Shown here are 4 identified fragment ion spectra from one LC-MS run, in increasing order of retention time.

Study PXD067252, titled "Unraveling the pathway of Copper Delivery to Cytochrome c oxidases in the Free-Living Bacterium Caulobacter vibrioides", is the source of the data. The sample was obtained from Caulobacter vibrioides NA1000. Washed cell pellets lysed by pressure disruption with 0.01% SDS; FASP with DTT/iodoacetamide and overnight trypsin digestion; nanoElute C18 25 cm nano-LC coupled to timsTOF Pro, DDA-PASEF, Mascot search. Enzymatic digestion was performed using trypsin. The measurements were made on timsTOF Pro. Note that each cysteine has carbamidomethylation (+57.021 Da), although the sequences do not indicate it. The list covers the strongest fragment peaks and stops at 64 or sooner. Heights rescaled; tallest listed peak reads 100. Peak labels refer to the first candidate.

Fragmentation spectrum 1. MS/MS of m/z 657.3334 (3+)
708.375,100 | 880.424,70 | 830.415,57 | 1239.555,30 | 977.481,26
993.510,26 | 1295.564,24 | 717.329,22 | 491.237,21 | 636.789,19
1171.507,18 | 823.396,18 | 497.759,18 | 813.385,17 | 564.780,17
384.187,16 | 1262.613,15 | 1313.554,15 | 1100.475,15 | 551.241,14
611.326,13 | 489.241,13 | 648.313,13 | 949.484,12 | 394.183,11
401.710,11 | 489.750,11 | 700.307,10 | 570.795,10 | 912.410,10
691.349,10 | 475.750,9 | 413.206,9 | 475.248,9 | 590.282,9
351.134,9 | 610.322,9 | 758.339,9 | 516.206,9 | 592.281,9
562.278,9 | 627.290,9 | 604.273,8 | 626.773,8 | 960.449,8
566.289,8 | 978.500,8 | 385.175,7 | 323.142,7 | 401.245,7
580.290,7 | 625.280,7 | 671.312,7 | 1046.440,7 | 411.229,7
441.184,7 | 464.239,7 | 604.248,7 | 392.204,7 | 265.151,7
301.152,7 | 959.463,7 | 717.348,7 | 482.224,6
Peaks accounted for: 323.14 internal ANH; 394.18 internal ANHA; 489.24 b8^2; 491.24 b4; 562.28 y11-17^2; 570.80 y11^2; 611.33 y6; 691.35 y7-17; 700.31 b6-17; 708.38 y7; 717.33 b6; 813.39 b7-17; 823.40 y8; 830.42 b7; 880.42 y9; 949.48 a8; 959.46 b8-18; 960.45 b8-17; 977.48 b8; 993.51 y10; 1262.61 b11
Top hit: NGYREPLFLGDPANHAAK [fairly confident, 90%]
Chemical formula: C88H132N26O26 | Bond coverage: 8 of 17 | Protein: Two-component response regulator (CCNA_02783, A0A0H3CD37) | Taxon: Caulobacter vibrioides | Residues whose order the peaks leave open: N1-R4, E5-P6, A13-K18

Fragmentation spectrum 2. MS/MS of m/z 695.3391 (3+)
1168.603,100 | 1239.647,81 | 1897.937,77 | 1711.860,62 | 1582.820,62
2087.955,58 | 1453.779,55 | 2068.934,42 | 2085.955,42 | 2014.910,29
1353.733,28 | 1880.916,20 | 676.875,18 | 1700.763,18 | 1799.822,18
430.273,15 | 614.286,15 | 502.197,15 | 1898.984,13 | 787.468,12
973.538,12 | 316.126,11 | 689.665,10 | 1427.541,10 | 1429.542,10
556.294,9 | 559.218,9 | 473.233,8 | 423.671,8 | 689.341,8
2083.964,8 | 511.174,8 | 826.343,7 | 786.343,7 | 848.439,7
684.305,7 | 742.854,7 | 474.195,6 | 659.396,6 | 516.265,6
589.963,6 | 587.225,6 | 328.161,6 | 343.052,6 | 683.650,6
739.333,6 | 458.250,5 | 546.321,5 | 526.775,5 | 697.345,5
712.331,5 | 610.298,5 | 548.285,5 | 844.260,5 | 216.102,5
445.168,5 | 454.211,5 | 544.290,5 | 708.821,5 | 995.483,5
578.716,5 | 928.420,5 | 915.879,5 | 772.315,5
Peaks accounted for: 430.27 y4; 474.20 a4; 502.20 b4; 556.29 y10^2; 676.88 y13^2; 689.34 p-18^3; 689.67 p-17^3; 1168.60 y11; 1239.65 y12; 1453.78 y14; 1582.82 y15; 1711.86 y16; 1880.92 y17-17; 1897.94 y17
Top hit: GEWEETIAGPTPDRDALAR [confident, 99%]
Chemical formula: C89H138N26O32 | Bond coverage: 9 of 18 | Protein: Triphosphate tunnel metalloenzyme family protein (CCNA_03637, A0A0H3CDM4) | Taxon: Caulobacter vibrioides | Residues whose order the peaks leave open: G1-E2, P10-D15, A16-R19

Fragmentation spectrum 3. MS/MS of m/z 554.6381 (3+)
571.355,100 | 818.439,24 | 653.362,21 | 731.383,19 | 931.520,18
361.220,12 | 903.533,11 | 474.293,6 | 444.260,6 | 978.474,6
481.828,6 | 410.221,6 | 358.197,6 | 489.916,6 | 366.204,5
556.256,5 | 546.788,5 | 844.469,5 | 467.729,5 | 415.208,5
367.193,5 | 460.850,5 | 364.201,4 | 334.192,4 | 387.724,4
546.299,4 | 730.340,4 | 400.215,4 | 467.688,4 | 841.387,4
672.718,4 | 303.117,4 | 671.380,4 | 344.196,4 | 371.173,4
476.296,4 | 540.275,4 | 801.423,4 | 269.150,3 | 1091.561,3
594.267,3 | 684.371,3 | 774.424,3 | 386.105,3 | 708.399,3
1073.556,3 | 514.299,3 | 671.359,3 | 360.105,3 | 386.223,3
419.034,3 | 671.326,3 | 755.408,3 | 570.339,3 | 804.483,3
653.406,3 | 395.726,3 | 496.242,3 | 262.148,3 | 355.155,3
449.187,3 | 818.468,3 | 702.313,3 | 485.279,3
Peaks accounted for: 262.15 y2; 344.20 y3-17; 361.22 y3; 366.20 y6^2; 371.17 internal LCP; 400.22 internal KAEA; 546.79 y9^2; 571.36 y5; 653.36 b7-18; 671.38 b7; 731.38 y6; 801.42 b8-17; 818.44 b8; 844.47 y7; 903.53 a9; 931.52 b9; 1073.56 b10-18; 1091.56 b10
Top hit: GKAEALTFLCPLVSR [confident, 99%]
Chemical formula: C74H124N20O21S | Bond coverage: 7 of 14 | Protein: Diacylglycerol kinase related protein (CCNA_03670, A0A0H3CCS9) | Taxon: Caulobacter vibrioides | Residues whose order the peaks leave open: G1-L6, P11-L12, S14-R15

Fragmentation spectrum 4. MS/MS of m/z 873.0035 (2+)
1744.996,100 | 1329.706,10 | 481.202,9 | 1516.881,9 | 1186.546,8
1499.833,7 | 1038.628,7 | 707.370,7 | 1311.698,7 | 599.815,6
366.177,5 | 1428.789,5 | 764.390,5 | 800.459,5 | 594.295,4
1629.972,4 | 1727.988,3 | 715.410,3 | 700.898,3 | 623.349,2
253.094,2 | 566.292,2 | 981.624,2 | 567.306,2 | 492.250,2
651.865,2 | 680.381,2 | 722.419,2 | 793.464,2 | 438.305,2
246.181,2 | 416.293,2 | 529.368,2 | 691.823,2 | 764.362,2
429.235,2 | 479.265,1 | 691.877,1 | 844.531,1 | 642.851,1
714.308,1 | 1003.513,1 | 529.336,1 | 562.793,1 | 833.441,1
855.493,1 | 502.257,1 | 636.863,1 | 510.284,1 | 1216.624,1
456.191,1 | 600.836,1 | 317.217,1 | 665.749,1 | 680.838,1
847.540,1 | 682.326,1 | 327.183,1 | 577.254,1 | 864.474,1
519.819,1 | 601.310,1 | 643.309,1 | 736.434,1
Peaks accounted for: 246.18 y2; 317.22 y3; 366.18 b3; 416.29 y4; 481.20 b4; 519.82 y10^2; 529.37 y5; 566.29 a5; 594.30 b5; 599.82 b11-18^2; 707.37 b6; 764.39 b7; 864.47 p-17^2; 981.62 y9; 1038.63 y10; 1216.62 b11; 1311.70 b12-18; 1329.71 b12; 1428.79 b13; 1499.83 b14; 1516.88 y14; 1629.97 y15; 1745.00 p
Top hit: DLHDLLGHTLTLVAVK [confident, 99%]
Chemical formula: C79H133N21O23 | Bond coverage: 11 of 15 | Protein: Two-component sensor histidine kinase (CCNA_01207, A0A0H3C5Y9) | Taxon: Caulobacter vibrioides | Residues whose order the peaks leave open: H8-T11, V15-K16